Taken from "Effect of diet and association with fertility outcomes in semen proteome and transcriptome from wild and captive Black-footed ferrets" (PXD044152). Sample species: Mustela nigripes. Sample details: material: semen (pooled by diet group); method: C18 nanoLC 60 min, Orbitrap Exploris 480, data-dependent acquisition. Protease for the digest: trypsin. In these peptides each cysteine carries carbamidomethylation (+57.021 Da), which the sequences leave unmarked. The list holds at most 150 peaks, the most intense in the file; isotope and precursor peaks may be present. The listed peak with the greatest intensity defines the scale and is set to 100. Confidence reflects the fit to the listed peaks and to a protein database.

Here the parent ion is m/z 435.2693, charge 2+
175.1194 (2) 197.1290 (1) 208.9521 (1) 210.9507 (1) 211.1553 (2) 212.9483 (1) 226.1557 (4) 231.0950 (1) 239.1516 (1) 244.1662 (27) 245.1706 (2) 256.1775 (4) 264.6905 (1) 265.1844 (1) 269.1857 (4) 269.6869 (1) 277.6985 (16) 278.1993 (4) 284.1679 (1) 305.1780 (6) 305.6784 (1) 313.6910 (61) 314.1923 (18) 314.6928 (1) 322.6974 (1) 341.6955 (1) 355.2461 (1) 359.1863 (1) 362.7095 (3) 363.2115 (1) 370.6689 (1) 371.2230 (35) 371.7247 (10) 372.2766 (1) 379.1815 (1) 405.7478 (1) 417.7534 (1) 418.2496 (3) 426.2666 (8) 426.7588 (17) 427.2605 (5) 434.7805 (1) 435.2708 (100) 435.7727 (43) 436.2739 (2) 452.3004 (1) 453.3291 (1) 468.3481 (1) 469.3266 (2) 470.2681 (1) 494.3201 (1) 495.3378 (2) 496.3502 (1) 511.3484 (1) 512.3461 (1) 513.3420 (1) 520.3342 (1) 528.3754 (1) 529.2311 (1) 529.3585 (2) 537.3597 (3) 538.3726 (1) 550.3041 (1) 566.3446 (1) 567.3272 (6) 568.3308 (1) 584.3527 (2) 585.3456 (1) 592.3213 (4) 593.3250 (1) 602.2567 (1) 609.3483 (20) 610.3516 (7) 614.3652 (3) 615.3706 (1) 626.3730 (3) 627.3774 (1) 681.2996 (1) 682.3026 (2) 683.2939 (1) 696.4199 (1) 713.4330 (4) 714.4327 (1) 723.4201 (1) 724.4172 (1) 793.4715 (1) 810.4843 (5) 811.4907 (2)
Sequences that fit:
  RVVRDPK (99%)
Theoretical neutral mass: 868.5243 Da | Precursor error: -0.3 ppm | Intensity explained: 70% | Precursor neutral mass: 868.524 Da
Identified fragments: 226.1557 y2-H2O | 239.1516 b2-NH3 | 244.1662 y2 | 245.1706 y2 isotope | 256.1775 b2 | 305.1780 b5-NH3²⁺ | 305.6784 b5-NH3²⁺ isotope | 313.6910 b5²⁺ | 314.1923 b5²⁺ isotope | 314.6928 b5²⁺ 2nd isotope | 355.2461 b3 | 426.2666 precursor-H2O²⁺ | 426.7588 precursor-NH3²⁺ | 427.2605 precursor-NH3²⁺ isotope | 435.2708 precursor²⁺ | 435.7727 precursor²⁺ isotope | 436.2739 precursor²⁺ 2nd isotope | 494.3201 b4-NH3 | 511.3484 b4 | 609.3483 b5-NH3 | 610.3516 b5-NH3 isotope | 614.3652 y5 | 615.3706 y5 isotope | 626.3730 b5 | 627.3774 b5 isotope | 713.4330 y6 | 714.4327 y6 isotope